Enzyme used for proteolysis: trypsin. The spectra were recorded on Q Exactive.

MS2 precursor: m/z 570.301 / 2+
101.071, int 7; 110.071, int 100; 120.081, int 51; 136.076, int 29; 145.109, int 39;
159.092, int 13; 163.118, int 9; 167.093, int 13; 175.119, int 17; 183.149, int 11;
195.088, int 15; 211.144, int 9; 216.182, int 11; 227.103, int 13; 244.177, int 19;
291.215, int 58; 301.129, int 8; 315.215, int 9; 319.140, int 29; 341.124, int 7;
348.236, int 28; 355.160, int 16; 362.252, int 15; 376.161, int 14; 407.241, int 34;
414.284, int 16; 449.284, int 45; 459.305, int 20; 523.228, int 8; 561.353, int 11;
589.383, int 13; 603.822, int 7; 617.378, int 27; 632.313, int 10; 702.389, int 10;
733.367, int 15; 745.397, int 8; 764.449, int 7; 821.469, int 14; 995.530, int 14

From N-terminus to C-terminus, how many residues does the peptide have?
It contains 8 residues.

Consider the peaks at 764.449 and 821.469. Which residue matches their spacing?
They sit 57.020 apart, and that matches glycine (G) (residue mass 57.021).

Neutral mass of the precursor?
1138.587 Da, i.e. (m/z − 1.00728) × 2.

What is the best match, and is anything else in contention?
[iTRAQ4plex]-VYPLFGHY [0.98]

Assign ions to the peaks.
110.071 immonium H, 120.081 immonium F, 136.076 immonium Y, 145.109 whole tag, 167.093 internal GH-CO, 183.149 internal PL-CO, 195.088 internal GH, 211.144 internal PL, 216.182 a_1+, 244.177 b_1+, 301.129 y_2-H2O+, 319.140 y_2+, 376.161 y_3+, 407.241 b_2+, 523.228 y_4+, 589.383 a_4+, 617.378 b_4+, 733.367 y_6+, 764.449 b_5+, 821.469 b_6+